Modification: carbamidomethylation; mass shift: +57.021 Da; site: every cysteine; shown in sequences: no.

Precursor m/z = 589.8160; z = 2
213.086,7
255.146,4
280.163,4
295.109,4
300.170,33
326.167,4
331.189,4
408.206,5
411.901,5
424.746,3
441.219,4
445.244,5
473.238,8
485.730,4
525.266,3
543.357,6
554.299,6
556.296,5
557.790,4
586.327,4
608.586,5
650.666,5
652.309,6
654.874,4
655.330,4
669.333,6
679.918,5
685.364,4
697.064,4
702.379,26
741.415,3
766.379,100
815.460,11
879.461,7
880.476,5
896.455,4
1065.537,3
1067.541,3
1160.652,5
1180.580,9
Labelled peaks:
441.219,y3 +FM[Oxidation]K
554.299,y4 +L
766.379,y6 +PD
879.461,y7 +I
1065.537,y8 +W
300.170,b2 +LW
702.379,y6-CH4SO
815.460,y7-CH4SO
213.086,internal-PD
295.109,internal-FM[Oxidation]
473.238,internal-PDLF
Peptide call: LWIPDLFM[Oxidation]K
Reliability: 99%
Runners-up: none close
Molecular formula: C58H87N11O13S
Calculated mass: 1177.6206 Da
Precursor mass error: -2.6 ppm
Explained intensity: 61%
Cleavages seen: 5 of 8
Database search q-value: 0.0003
Organism: Mus musculus
Precursor neutral mass: 1177.617 Da
Termini: one end was not made by the enzyme

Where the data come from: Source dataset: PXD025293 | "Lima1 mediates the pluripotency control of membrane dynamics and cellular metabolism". The sample material stems from Mus musculus. Experimental condition: treatment: proximity-dependent biotinylation of Lima1 interactors; extract: anti-biotin antibody enrichment of biotinylated peptides. Proteins were digested with trypsin. Acquisition was done on timsTOF Pro. The software merged each recognised isotope cluster into one peak at charge 1.